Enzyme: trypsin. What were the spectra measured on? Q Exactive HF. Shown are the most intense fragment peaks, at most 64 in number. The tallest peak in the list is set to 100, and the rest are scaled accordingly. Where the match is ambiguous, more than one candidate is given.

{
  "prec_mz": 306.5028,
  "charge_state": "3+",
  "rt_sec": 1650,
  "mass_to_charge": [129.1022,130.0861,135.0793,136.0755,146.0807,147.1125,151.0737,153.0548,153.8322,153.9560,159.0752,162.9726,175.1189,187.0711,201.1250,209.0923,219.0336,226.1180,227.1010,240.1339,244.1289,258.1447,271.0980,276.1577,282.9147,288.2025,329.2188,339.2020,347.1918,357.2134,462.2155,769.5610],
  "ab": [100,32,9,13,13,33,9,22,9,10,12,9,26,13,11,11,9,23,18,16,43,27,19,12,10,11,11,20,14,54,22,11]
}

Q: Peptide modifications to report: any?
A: No, there is none to report.

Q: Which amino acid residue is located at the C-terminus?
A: The residue is lysine (K).

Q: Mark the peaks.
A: y1 at 147.1125 | y2 at 276.1577 | y3 at 347.1918 | y4 at 462.2155 | b2 at 244.1289 | b3 at 357.2134 | y1-H2O at 129.1022 | y1-NH3 at 130.0861 | y2-H2O at 258.1447 | b2-H2O at 226.1180 | b2-NH3 at 227.1010 | b3-H2O at 339.2020 | a3 at 329.2188 | int DA-CO at 159.0752 | int DA at 187.0711

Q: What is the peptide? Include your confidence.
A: KDIVDAEK 99%

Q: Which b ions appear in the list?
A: b2 and b3.